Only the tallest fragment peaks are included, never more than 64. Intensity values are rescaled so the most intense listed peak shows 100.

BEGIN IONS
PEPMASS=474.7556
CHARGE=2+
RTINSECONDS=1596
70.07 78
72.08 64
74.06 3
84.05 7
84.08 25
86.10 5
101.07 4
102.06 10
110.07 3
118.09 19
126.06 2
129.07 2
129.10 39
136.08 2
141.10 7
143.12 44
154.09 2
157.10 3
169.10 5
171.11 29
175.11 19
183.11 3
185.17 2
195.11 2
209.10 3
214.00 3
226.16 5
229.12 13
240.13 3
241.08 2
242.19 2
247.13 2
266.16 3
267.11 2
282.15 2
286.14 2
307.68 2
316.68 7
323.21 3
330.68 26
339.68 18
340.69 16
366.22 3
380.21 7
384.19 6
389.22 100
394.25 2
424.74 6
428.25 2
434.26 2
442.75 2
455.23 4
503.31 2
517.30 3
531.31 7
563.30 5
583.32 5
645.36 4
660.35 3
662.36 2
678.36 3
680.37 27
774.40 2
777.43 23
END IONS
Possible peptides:
- KLSSTQEGV: 99%
PTMs: none | Precursor mass error: +4.5 ppm | Bond coverage: 5 of 8 | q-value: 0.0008 | From protein: Proteasome adapter and scaffold protein ECM29 (ECPAS, Q5VYK3) | Location: 46-54 | Residues the ladder does not order: K1-L2, S3-T5
Fragment assignments: 118.09 is y1+, 175.11 is y2+, 242.19 is b2+, 517.30 is b5+, 645.36 is b6+, 774.40 is b7+, 157.10 is y2-H2O+, 286.14 is y3-H2O+, 72.08 is V immonium, 74.06 is T immonium, 84.05 is E-H2O immonium, 84.08 is K-NH3 immonium, 86.10 is L/I immonium, 101.07 is Q immonium, 102.06 is E immonium

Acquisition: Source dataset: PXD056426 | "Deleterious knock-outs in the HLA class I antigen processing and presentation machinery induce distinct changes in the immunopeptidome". Organism(s): Homo sapiens. HLA-I complexes immunoprecipitated with cross-linked W6/32 antibody from 10^8 cells, C18 desalting, iRT spike-in; Easy-nLC 1200 with 450 mm C18 column, 120 min gradient, Q Exactive HF-X, DDA Top20 and DIA. Conditions of this sample: strain: HAP1; material: cultured cells; extract: HLA class I immunopeptides (W6/32 immunoprecipitation). Digestion protocol: none (no protease). Peptides were fragmented with HCD.